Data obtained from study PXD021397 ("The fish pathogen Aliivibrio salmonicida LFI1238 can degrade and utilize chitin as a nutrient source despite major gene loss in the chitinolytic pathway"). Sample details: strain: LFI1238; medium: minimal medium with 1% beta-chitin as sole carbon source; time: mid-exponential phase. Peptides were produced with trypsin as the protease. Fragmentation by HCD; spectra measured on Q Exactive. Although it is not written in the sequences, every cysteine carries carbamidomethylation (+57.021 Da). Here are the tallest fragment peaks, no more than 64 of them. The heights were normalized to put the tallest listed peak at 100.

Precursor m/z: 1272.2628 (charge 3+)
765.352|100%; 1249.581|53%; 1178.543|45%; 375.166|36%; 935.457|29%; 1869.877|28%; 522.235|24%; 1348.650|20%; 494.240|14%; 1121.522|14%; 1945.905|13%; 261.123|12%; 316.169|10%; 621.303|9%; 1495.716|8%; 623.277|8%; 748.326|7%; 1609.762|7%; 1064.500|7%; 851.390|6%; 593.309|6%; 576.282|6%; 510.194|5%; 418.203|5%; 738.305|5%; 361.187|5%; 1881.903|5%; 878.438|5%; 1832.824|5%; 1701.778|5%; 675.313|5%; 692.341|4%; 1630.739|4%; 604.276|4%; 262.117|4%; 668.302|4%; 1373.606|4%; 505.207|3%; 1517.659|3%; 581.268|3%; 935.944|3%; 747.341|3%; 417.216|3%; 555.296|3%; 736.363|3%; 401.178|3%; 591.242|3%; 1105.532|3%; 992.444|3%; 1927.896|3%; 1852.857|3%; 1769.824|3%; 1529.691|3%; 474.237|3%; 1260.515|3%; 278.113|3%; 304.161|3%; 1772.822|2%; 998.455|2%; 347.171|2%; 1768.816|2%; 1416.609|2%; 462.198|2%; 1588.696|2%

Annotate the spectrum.
y2 +ER: 304.161
y3 +N: 418.203
y4 +Y: 581.268
y5 +S: 668.302
y6 +P: 765.352
y7 +I: 878.438
y8 +G: 935.457
y9 +E: 1064.500
y10 +G: 1121.522
y11 +G: 1178.543
y12 +A: 1249.581
y13 +V: 1348.650
y14 +F: 1495.716
y15 +N: 1609.762
y16 +Y: 1772.822
y17 +P: 1869.877
b3 +MLA: 316.169
b4 +T: 417.216
b5 +G: 474.237
b17: 1832.824
b18 +I: 1945.905
y3-NH3: 401.178
y6-H2O: 747.341
y6-NH3: 748.326
y17-NH3: 1852.857
b6-H2O: 555.296
b17-CH4SO: 1768.816
b18-CH4SO: 1881.903
b18-H2O: 1927.896
internal PY: 261.123
internal NF: 262.117
internal YN: 278.113
internal NFV: 361.187
internal PYN: 375.166
internal PSYN: 462.198
internal PYNF: 522.235
internal PSYNE: 591.242
internal PYNFV: 621.303
internal PYNFVA: 692.341
b17-CH4SO 13C: 1769.824

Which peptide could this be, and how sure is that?
1) MLATGVDM(ox)FLDIHGDEAIPYNFVAGGEGIPSYNER, confident, 99%

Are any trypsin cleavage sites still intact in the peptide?
None.